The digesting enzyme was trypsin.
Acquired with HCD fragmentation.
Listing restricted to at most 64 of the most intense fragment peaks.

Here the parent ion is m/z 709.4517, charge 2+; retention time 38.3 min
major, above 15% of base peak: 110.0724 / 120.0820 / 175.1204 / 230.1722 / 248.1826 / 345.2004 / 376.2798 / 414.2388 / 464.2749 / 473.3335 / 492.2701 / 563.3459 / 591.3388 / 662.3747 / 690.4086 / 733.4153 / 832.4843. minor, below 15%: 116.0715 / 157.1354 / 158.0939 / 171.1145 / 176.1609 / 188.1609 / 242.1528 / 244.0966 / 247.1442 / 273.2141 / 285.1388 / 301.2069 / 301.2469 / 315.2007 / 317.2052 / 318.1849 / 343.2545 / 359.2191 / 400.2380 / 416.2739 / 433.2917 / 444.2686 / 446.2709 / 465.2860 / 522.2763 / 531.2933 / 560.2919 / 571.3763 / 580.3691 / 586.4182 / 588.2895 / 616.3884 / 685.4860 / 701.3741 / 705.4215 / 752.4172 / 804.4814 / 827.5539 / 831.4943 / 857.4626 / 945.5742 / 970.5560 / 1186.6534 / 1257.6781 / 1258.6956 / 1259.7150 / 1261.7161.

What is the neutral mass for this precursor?
With 1.00728 as the proton mass, (m/z − 1.00728) × 2 = 1416.889 Da.

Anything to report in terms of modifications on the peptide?
Yes. Modification entry: a TMT 6/10/11-plex tag on the N-terminus and a TMT 6/10/11-plex tag on K9.

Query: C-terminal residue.
Lysine (K)

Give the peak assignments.
y1 (376.2798), y2 (473.3335), y3 (586.4182), y4 (685.4860), b1 (345.2004), b2 (492.2701), b3 (591.3388), b4 (662.3747), b5 (733.4153), b6 (832.4843), b7 (945.5742), a1 (317.2052), a2 (464.2749), a3 (563.3459), a5 (705.4215), int. VA (171.1145), int. VAA (242.1528), int. FV (247.1442), int. FVA (318.1849), F immonium (120.0820), tag ion (230.1722)

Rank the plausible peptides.
  [+229.1629]-DFVAAVLPK[+229.1629] [99%]

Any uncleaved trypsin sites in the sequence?
No.

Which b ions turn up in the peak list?
b1, b2, b3, b4, b5, b6 and b7.

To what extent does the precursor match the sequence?
With a calculated m/z of 709.4446, the error comes to +10.0 ppm.